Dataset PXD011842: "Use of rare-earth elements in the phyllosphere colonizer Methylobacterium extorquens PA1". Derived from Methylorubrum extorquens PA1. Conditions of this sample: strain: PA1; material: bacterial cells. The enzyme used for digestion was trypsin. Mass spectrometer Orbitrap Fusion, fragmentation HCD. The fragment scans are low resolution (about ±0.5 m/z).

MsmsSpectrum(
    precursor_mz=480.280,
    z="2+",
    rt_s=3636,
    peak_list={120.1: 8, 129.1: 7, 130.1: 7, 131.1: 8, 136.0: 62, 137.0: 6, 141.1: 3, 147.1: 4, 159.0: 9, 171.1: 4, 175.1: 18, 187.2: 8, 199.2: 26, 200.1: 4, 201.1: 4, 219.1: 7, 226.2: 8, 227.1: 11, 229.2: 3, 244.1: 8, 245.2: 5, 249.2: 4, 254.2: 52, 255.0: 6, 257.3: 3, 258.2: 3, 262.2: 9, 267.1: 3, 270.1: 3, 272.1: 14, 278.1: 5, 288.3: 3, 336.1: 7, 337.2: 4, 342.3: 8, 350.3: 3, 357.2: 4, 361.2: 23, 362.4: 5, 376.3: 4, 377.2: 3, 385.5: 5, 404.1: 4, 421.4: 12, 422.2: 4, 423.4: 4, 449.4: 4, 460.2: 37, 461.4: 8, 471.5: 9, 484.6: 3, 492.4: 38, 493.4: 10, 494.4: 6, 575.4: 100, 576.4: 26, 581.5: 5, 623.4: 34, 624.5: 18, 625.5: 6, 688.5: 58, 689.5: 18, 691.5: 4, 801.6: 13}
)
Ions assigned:
mz,ion
175.1,y(1) +R
262.2,y(2) +S
361.2,y(3) +V
460.2,y(4) +V
575.4,y(5) +D
688.5,y(6) +L
801.6,y(7) +L
159.0,b(2) +GT
272.1,b(3) +L
141.1,b(2)-H2O
254.2,b(3)-H2O
581.5,b(6)-H2O
131.1,a(2)
471.5,p-H2O²⁺
362.4,y(3) isotope
461.4,y(4) isotope
576.4,y(5) isotope
689.5,y(6) isotope
ID: GTLLDVVSR
ID confidence: 0.99
PTMs: none
Monoisotopic mass: 958.5447 Da
Protein: Imidazole glycerol phosphate synthase subunit HisF (hisF, A9W5U0)
Position in protein: 60-68
Order taken from the database: G1-T2